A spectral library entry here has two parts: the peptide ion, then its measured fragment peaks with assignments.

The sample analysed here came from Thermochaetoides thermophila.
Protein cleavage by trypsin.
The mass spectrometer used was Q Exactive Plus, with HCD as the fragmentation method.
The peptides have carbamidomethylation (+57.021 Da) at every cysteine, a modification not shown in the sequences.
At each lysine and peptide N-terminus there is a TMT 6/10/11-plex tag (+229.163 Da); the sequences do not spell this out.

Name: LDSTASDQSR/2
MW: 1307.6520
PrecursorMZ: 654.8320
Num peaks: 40
158.092 8 y1-NH3
173.470 14
175.119 24 y1
230.170 39 cleaved tag
232.140 17
245.124 12 y2-NH3
248.180 12
315.258 13 a1
329.144 8
343.253 18 b1
356.154 7
372.197 8 y3-H2O
376.274 11
390.208 89 y3
458.280 45 b2
463.307 29
545.314 7 b3
578.334 22
632.819 14
639.827 7
645.827 37 parent-H2O^2
646.363 9 b4
649.371 37
663.303 7 y6
717.397 23 b5
760.404 8
764.353 10 y7
777.430 35
804.427 13 b6
848.466 45
851.384 66 y8
919.456 100 b7
966.410 41 y9
1047.515 17 b8
1076.494 10
1079.493 18
1134.530 12
1135.512 7
1150.522 25
1151.530 76
P(correct): 99%

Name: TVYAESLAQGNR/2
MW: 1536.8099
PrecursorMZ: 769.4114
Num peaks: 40
149.543 8
149.549 7
149.556 25
149.563 8
149.569 9
175.118 27 y1
230.170 53 cleaved tag
287.191 8
303.222 15 a1
329.156 9 y3-NH3
331.217 43 b1
346.182 7 y3
402.290 15 a2
430.284 38 b2
545.277 10 y5
593.349 26 b3
664.385 20 b4
714.903 17
715.404 100
739.894 9
745.394 37 y7
747.399 17
760.402 41 parent-H2O^2
761.393 18
793.428 34 b5
862.450 16 b6-H2O
874.435 21 y8
880.461 36 b6
945.473 46 y9
975.534 11 b7-H2O
993.543 21 b7
1064.580 29 b8
1108.536 72 y10
1192.641 13 b9
1207.604 47 y11
1308.652 29
1363.673 16
1379.686 22
1380.689 85
1381.690 86
P(correct): 99%

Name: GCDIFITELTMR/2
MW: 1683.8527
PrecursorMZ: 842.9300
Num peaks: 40
120.081 15 imm F
136.075 20
173.464 13
175.119 41 y1
230.170 61 cleaved tag
248.180 20
264.097 11
287.191 11 b1
289.132 12 y2-NH3
315.258 10
343.253 20
376.275 14
390.180 8 y3-NH3
442.322 11
509.764 11
518.770 9
520.290 32 y4
562.248 100 b3
611.846 12
675.332 44 b4
703.418 15
740.929 16
750.379 17 y6
820.921 32
822.401 66 b5
833.925 24 parent-H2O^2
863.465 16 y7
935.485 34 b6
969.412 10
1010.533 28 y8
1036.533 15 b7
1123.616 59 y9
1165.574 33 b8
1238.643 10 y10
1242.522 9
1278.657 10 b9
1455.691 13
1526.725 11
1527.731 34
1530.740 35
P(correct): 99%

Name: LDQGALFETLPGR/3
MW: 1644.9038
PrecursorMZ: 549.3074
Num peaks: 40
102.055 5 imm E
120.080 60 imm F
173.467 15
175.118 14 y1
225.195 7
230.170 8 cleaved tag
233.164 5
239.094 7
249.122 7 internal FE-CO
277.117 10 internal FE
312.166 21 y3-NH3
322.183 8
329.192 40 y3
360.154 4
376.274 11
442.276 14 y4
458.280 13 b2
475.308 6
504.275 5
515.336 5
543.324 50 y5
586.337 11 b3
643.359 50 b4
644.378 45
654.355 11 y6-H2O
664.307 13
672.366 46 y6
686.402 24 a5
714.397 100 b5
757.464 26
761.324 9
778.349 30
799.487 10 a6
801.422 6 y7-H2O
819.434 46 y7
827.480 59 b6
874.405 5
891.432 10
932.516 10 y8
974.550 7 b7
P(correct): 99%